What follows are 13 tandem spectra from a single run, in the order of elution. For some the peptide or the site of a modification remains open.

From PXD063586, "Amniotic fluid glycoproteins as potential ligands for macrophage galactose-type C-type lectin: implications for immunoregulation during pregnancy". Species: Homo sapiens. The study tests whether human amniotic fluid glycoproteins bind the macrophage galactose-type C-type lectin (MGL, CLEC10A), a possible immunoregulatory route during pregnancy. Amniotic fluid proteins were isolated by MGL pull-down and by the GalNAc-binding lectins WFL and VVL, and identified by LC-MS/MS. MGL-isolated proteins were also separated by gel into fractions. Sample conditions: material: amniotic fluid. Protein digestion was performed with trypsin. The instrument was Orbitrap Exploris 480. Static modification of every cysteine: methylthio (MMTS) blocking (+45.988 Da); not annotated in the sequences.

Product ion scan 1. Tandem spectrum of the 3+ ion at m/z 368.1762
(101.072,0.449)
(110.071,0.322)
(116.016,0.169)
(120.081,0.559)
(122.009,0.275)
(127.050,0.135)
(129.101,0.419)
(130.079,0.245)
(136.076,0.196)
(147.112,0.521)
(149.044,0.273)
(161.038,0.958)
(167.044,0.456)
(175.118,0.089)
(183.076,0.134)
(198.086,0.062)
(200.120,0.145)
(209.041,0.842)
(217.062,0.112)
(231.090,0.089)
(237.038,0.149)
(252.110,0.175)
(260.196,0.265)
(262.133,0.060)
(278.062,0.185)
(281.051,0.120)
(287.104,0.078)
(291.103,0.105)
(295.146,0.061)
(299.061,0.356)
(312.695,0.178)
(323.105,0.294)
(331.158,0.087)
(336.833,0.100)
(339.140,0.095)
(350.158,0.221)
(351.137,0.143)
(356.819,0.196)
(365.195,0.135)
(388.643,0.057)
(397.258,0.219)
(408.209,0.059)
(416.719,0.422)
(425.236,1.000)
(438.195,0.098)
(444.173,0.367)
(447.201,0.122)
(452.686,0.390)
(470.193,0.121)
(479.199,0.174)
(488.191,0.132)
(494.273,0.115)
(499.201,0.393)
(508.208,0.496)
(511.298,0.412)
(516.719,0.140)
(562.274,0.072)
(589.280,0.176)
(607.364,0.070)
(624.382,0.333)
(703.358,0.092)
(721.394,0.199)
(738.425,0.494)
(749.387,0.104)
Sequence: SCQNLNHLK (99%)
Assigned peaks: 425.236: y7-NH3++, 209.041: a2, 147.112: y1, 738.425: y6, 101.072: immonium Q, 129.101: y1-H2O, 511.298: y4, 624.382: y5, 110.071: immonium H, 260.196: y2, 397.258: y3, 721.394: y6-NH3, 312.695: y5++, 237.038: b2, 365.195: internal LNH, 470.193: b8-NH3++, 494.273: y4-NH3, 607.364: y5-NH3

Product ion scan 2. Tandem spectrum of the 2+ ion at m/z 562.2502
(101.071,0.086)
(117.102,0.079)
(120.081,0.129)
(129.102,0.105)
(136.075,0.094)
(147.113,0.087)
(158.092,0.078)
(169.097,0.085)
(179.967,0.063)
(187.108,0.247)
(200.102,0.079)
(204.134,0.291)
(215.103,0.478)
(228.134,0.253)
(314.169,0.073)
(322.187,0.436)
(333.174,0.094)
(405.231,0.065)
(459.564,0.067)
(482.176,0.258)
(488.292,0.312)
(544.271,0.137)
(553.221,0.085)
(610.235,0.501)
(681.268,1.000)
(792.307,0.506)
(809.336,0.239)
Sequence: VDVQAGACEGK at M+1 (99%)
Assigned peaks: 681.268: y7, 792.307: y8-NH3, 610.235: y6, 215.103: b2, 204.134: y2, 482.176: y4, 228.134: internal VQ, 187.108: a2, 809.336: y8, 129.102: y1-H2O, 333.174: y3, 147.113: y1, 101.071: immonium Q, 553.221: y5, 200.102: internal QA, 314.169: b3

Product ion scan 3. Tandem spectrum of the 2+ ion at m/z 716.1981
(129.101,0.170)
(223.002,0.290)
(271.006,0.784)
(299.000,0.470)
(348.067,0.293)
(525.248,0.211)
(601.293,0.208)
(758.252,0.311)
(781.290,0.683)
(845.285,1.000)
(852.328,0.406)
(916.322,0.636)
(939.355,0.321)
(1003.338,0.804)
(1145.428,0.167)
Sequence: CCESASEDCM[+15.9949]AK at M+1 (90%)
Assigned peaks: 845.285: y7, 271.006: a2, 781.290: y7-CH4SO, 916.322: y8, 299.000: b2, 852.328: y8-CH4SO, 939.355: y9-CH4SO, 758.252: y6, 129.101: y1-H2O

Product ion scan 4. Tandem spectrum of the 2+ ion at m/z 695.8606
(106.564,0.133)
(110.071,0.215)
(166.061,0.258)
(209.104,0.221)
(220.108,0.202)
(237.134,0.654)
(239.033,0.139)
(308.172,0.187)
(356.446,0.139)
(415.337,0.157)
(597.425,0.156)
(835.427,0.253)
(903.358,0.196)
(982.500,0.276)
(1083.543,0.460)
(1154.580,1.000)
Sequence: VHATFYTPEGLR (90%)
Assigned peaks: 1154.580: y10, 237.134: b2, 1083.543: y9, 982.500: y8, 835.427: y7, 209.104: internal HA, 110.071: immonium H, 308.172: b3

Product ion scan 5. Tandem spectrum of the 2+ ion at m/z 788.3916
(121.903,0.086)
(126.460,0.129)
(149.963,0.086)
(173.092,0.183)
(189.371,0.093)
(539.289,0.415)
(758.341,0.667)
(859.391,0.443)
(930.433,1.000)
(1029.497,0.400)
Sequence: TAINFVATPDEQNR (90%)
Assigned peaks: 930.433: y8, 758.341: y6, 859.391: y7, 1029.497: y9, 173.092: b2

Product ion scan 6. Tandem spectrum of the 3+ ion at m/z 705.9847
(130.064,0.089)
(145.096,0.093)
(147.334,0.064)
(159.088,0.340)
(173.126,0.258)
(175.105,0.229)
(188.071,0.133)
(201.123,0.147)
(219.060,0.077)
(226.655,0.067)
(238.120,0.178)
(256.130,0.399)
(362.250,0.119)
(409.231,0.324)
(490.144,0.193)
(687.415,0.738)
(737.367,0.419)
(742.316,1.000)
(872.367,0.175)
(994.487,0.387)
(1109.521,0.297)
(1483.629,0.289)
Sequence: ATTVTGTPCQDWAAQEPHR at M+1 (90%)
Assigned peaks: 742.316: y12++, 737.367: y6, 256.130: b3-H2O, 994.487: y8, 409.231: y3, 1109.521: y9, 1483.629: y12, 490.144: internal PCQD, 201.123: internal TV, 145.096: a2

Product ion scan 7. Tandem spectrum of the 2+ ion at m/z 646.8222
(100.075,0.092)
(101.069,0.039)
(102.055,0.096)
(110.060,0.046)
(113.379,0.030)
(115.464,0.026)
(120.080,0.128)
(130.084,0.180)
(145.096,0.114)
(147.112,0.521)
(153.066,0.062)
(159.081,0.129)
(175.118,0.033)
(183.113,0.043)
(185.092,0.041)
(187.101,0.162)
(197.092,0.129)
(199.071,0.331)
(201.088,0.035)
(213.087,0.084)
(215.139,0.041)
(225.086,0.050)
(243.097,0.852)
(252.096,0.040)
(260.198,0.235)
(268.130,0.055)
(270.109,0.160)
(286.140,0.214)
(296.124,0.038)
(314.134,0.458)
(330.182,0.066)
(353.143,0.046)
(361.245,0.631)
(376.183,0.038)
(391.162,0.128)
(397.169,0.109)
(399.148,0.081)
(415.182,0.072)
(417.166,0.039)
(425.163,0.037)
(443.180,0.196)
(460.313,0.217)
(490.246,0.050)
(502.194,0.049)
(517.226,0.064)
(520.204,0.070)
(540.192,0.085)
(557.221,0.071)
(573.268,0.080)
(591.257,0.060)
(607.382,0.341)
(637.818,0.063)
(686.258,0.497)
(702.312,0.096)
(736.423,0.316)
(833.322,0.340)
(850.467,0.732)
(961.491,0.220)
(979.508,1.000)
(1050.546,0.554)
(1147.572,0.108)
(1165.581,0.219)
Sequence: [+26.0157]-TGETNDFELLK (85%) / none of these (15%)
Assigned peaks: 979.508: y8, 147.112: y1, 314.134: b3, 260.198: y2, 961.491: y8-H2O, 1165.581: y10, 286.140: a3, 130.084: y1-NH3, 120.080: immonium F, 397.169: b4-H2O, 1147.572: y10-H2O, 102.055: immonium E, 100.075: a1, 415.182: b4, 637.818: p-H2O++, 185.092: b2, 296.124: b3-H2O

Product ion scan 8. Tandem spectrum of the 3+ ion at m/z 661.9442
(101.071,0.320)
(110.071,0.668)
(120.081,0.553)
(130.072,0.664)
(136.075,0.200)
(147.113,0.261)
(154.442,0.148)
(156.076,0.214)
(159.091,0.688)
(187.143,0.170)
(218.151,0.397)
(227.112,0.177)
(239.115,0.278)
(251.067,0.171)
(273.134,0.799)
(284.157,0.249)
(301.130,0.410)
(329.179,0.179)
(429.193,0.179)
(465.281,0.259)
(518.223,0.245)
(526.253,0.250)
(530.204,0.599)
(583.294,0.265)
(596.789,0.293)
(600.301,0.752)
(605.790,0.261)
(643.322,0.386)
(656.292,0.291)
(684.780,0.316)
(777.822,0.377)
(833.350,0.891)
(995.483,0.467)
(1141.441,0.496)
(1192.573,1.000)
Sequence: NWQWGGLTCDHYEEAK at M+1 (90%)
Assigned peaks: 833.350: y14-NH3++, 273.134: a2, 159.091: immonium W, 110.071: immonium H, 1141.441: y9, 301.130: b2, 218.151: y2, 777.822: y13++, 101.071: immonium Q, 684.780: y12++, 147.113: y1, 136.075: immonium Y, 429.193: b3, 329.179: y3-H2O

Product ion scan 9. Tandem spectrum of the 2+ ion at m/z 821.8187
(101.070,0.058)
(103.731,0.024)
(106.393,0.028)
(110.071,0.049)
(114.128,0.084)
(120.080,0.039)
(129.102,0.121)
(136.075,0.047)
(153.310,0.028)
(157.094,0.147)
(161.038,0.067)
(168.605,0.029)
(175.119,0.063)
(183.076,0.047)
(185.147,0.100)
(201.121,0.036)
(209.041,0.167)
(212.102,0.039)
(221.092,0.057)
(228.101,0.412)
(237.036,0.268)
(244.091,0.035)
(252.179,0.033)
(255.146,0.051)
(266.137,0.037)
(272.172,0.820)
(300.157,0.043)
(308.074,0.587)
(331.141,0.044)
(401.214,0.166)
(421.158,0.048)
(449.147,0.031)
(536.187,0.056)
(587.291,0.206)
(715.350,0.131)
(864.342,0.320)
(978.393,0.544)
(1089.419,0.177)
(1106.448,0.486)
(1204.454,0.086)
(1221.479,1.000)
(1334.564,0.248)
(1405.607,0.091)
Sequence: SCALDQNCQWEPR at M+1 (99%)
Assigned peaks: 1221.479: y9, 272.172: y2, 308.074: b3, 978.393: y7, 1106.448: y8, 864.342: y6, 237.036: b2, 1334.564: y10, 587.291: y4, 1089.419: y8-NH3, 209.041: a2, 401.214: y3, 715.350: y5, 1405.607: y11, 1204.454: y9-NH3, 175.119: y1, 101.070: immonium Q, 536.187: b5, 255.146: y2-NH3, 421.158: b4, 300.157: internal ALD, 244.091: internal DQ

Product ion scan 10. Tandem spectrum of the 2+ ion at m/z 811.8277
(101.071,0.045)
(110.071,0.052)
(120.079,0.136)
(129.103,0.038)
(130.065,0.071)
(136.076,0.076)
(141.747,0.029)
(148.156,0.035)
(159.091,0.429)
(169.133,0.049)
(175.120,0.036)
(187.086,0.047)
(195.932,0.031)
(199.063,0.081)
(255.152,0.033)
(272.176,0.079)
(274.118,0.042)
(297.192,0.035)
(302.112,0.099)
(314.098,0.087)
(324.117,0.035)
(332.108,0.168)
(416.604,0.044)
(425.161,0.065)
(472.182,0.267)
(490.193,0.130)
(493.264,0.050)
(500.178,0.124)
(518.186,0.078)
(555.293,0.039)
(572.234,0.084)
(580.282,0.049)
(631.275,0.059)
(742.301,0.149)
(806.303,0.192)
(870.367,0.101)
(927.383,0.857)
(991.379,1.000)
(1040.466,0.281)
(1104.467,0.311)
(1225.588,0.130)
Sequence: ESDWLGQSM[+15.9949]FTCR at M+1 (99%)
Assigned peaks: 991.379: y8, 927.383: y8-CH4SO, 159.091: immonium W, 1104.467: y9, 1040.466: y9-CH4SO, 806.303: y6, 332.108: b3, 742.301: y6-CH4SO, 120.079: immonium F, 490.193: a4, 500.178: b4-H2O, 870.367: y7-CH4SO, 314.098: b3-H2O, 572.234: y4, 518.186: b4, 425.161: y3, 631.275: b5, 101.071: immonium Q, 175.120: y1, 324.117: y2

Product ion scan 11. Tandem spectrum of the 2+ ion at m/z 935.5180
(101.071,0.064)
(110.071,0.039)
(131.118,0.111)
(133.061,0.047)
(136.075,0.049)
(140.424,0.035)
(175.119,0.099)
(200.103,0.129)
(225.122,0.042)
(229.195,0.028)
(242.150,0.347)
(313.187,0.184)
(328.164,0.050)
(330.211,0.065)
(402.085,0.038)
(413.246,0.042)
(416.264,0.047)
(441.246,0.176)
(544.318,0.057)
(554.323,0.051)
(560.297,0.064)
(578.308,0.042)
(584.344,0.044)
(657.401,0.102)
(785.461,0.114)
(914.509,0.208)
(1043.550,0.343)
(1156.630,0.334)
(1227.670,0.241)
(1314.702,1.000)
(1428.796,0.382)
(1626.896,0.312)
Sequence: QLAQLGGLDALDVGRWR at M+2 (50%) / none of these (50%)
Assigned peaks: 1314.702: y12, 242.150: b2, 313.187: b3, 441.246: b4, 200.103: internal AQ, 175.119: y1, 101.071: a1, 225.122: b2-NH3

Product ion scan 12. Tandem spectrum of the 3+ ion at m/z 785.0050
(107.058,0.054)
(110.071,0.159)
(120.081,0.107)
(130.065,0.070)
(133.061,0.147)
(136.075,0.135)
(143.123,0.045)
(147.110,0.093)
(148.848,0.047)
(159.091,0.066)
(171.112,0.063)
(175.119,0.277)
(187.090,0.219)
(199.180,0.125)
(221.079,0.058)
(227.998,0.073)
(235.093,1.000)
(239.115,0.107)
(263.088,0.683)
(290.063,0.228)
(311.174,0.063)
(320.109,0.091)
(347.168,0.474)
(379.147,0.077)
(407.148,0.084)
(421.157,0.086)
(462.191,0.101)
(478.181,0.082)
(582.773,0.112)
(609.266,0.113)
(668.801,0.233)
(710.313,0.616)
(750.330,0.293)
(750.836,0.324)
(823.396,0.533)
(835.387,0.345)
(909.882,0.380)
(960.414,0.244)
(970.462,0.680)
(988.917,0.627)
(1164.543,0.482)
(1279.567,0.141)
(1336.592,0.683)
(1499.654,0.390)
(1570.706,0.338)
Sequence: LCLGTCVAYGDGHFITFDGDR at M+1 (99%)
Assigned peaks: 235.093: a2, 263.088: b2, 1336.592: y12, 970.462: y8, 988.917: y18++, 710.313: y6, 823.396: y7, 1164.543: y10, 347.168: y3, 1499.654: y13, 909.882: y16++, 835.387: y15++, 1570.706: y14, 750.836: y13++ M+1, 750.330: y13++, 175.119: y1, 960.414: y17++, 668.801: y12++, 110.071: immonium H, 1279.567: y11, 136.075: immonium Y, 609.266: y5, 582.773: y10++, 120.081: immonium F, 462.191: y4, 320.109: internal CLG, 421.157: internal CLGT, 171.112: internal LG

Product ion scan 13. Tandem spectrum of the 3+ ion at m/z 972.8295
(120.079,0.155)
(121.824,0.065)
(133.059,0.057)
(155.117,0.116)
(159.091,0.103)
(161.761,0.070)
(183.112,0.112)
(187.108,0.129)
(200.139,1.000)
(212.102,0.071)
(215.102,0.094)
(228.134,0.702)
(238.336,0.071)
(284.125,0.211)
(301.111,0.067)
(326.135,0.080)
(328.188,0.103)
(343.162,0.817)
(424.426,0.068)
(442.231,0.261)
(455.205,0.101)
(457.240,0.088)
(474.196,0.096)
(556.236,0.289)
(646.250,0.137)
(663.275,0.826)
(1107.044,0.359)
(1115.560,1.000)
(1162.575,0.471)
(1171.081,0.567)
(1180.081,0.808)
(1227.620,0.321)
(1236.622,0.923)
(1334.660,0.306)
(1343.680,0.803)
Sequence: unknown